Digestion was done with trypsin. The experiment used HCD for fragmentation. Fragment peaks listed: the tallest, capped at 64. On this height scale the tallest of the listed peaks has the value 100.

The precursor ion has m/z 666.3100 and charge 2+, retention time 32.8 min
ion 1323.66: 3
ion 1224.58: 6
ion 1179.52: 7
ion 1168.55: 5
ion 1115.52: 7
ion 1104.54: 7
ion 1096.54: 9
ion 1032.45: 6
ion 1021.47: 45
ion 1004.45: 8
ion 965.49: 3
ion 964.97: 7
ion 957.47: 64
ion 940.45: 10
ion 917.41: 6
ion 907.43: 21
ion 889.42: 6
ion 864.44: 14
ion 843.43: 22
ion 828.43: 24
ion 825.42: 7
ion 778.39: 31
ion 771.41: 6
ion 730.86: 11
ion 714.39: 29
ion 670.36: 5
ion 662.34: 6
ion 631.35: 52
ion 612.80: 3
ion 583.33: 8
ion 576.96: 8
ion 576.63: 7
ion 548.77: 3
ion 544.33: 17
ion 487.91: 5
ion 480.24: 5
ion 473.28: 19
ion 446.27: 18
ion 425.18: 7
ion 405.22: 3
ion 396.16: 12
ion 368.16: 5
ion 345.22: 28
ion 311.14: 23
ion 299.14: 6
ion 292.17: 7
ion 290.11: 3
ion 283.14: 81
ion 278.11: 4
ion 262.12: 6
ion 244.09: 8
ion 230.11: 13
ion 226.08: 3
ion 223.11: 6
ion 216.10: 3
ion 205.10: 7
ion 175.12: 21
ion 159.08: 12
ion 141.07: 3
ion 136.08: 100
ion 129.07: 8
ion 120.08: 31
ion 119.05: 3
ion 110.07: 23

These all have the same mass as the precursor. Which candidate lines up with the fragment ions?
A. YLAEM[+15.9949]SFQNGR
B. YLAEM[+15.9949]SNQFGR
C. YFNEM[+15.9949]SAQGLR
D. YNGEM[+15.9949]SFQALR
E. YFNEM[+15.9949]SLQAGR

C

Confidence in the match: fairly confident
Assignments: [(120.08, "immonium F"), (136.08, "immonium Y"), (141.07, "internal SA-H2O"), (159.08, "internal SA"), (175.12, "y1"), (216.10, "internal NE-CO"), (226.08, "internal NE-H2O"), (244.09, "internal NE"), (262.12, "internal FN"), (283.14, "a2"), (311.14, "b2"), (345.22, "y3"), (425.18, "b3"), (473.28, "y4"), (544.33, "y5"), (631.35, "y6"), (714.39, "y7-CH4SO"), (778.39, "y7"), (843.43, "y8-CH4SO"), (889.42, "y8-H2O"), (907.43, "y8"), (957.47, "y9-CH4SO"), (1004.45, "y9-NH3"), (1021.47, "y9"), (1104.54, "y10-CH4SO"), (1168.55, "y10")]